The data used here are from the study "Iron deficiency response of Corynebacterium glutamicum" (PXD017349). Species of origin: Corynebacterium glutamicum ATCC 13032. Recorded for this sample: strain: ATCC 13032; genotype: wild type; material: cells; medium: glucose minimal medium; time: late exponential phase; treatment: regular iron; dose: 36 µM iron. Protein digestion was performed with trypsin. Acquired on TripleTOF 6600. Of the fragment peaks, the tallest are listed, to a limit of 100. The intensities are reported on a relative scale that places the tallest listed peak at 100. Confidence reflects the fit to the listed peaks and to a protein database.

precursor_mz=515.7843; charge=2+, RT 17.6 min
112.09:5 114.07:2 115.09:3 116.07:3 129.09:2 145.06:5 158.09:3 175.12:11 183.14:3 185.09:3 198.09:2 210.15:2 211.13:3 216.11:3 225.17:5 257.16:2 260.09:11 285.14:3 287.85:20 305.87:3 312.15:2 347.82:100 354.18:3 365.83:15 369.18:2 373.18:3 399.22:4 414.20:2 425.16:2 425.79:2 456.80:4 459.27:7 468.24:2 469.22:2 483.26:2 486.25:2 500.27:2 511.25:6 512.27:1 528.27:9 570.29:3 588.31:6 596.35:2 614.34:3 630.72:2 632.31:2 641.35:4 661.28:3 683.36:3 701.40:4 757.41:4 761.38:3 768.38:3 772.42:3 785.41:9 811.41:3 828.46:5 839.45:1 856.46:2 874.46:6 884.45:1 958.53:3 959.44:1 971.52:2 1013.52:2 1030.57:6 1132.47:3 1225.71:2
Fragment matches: y1 +R 175.12; y7 761.38; y8 +L 874.46; b4 528.27; b5 +L 641.35; b7 +SG 785.41; b8 +A 856.46; y1-NH3 158.09; y4-NH3 373.18; y6-H2O 614.34; b4-NH3 511.25; b7-NH3 768.38; a7 757.41; a8 828.46; imm(R-NH3) 112.09
Match: RLEELSGAR
Reliability: very high
Modifications: none
Monoisotopic mass: 1029.5567 Da
Precursor mass error: -2.6 ppm
Intensity explained: 21%
Protein: Adenylosuccinate synthetase (purA, Q8NM16)
Residues: 399-407
Organism: Corynebacterium glutamicum